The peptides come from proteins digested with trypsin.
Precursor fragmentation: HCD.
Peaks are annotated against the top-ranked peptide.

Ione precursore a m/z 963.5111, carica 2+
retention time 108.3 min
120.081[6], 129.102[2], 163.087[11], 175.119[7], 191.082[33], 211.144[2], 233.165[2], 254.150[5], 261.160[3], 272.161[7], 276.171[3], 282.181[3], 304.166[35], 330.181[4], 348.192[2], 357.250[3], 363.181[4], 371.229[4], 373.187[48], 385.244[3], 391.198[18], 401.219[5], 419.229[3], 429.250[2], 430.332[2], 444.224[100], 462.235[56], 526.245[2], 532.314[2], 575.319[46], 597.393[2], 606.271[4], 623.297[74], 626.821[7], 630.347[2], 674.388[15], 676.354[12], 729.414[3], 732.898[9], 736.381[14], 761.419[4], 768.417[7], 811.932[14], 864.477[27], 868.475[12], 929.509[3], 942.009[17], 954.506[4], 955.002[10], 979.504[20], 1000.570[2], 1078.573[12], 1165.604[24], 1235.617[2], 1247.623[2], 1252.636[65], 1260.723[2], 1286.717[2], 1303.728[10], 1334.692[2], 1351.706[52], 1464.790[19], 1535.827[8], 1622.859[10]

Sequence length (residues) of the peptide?
Length: 17 residues.

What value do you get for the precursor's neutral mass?
Mass (neutral) 1925.008 Da, computed as (m/z − 1.00728) × 2.

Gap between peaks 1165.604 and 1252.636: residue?
They sit 87.032 apart, and that matches serine (S) (residue mass 87.032).

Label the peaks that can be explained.
y1 = 175.119, y3 = 363.181, y4 = 526.245, y5 = 623.297, y6 = 736.381, y7 = 864.477, y8 = 979.504, y9 = 1078.573, y10 = 1165.604, y11 = 1252.636, y11 2+ = 626.821, y12 = 1351.706, y12 2+ = 676.354, y13 = 1464.790, y13 2+ = 732.898, y14 = 1535.827, y14 2+ = 768.417, y15 = 1622.859, y15 2+ = 811.932, y16 2+ = 868.475, b1 = 191.082, b2 = 304.166, b3 = 391.198, b4 = 462.235, b5 = 575.319, b6 = 674.388, b7 = 761.419, b12 = 1303.728, y5-NH3 = 606.271, y11-NH3 = 1235.617, b3-H2O = 373.187, b4-H2O = 444.224, b9-H2O = 929.509, a1 = 163.087, a2 = 276.171, prec-H2O 2+ = 954.506, prec-NH3 2+ = 955.002, int IP = 211.144, int LSA-H2O = 254.150, int LSA = 272.161, int SAIV = 371.229, int LSAI = 385.244, Imm-F = 120.081

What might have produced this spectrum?
(carb)-FLSAIVSSVDKIPYGMR (prob. 99%)

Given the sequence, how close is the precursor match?
Calculation gives m/z 963.5113, hence an error of -0.2 ppm.

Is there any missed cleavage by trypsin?
Yes, 1; the enzyme did not cut after K11.

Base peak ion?
m/z 444.224: b4-H2O, the first 4 residues (FLSA), charge 1+ after loss of water.

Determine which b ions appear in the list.
b1, b2, b3, b4, b5, b6, b7 and b12.